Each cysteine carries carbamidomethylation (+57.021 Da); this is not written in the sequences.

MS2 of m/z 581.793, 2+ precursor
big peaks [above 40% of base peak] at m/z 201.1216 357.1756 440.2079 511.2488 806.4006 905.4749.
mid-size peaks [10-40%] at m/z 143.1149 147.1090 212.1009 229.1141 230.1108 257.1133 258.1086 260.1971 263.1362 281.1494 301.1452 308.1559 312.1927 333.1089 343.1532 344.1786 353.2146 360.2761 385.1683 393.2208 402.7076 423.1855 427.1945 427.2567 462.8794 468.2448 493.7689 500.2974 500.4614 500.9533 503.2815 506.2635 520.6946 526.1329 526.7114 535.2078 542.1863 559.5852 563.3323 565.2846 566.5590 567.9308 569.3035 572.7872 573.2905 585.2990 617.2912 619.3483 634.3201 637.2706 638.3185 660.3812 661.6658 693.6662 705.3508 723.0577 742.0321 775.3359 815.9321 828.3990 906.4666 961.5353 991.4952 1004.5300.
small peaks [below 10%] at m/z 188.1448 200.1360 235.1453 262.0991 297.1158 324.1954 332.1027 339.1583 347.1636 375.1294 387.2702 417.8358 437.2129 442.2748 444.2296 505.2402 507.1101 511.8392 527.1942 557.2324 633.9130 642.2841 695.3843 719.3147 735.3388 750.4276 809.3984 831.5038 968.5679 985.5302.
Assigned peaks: 260.1971 y2 +LK, 506.2635 y4 +DM, 634.3201 y6 +AG, 705.3508 y7 +A, 806.4006 y8 +T, 905.4749 y9 +V, 1004.5300 y10 +V, 258.1086 b2 +(carb)-DV, 357.1756 b3 +V, 617.2912 y6-NH3, 344.1786 y7-H2O^2+, 444.2296 y9-H2O^2+, 493.7689 y10-H2O^2+, 440.2079 b4-H2O, 511.2488 b5-H2O, 230.1108 a2, 572.7872 prec-H2O^2+, 375.1294 int. AGDM, 573.2905 prec-H2O^2+ isotope
Hits:
#1 (carb)-DVVTAAGDMLK (90%)
Modified residues: carbamylation on the N-terminus
Elemental formula: C48H83N13O18S
Explained intensity: 35%
Bonds covered: 7 of 10
Source protein: Prosaposin (PSAP, P07602)

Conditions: Species: Homo sapiens. The proteins had been digested by trypsin. These spectra were measured on 6550 iFunnel Q-TOF LC/MS.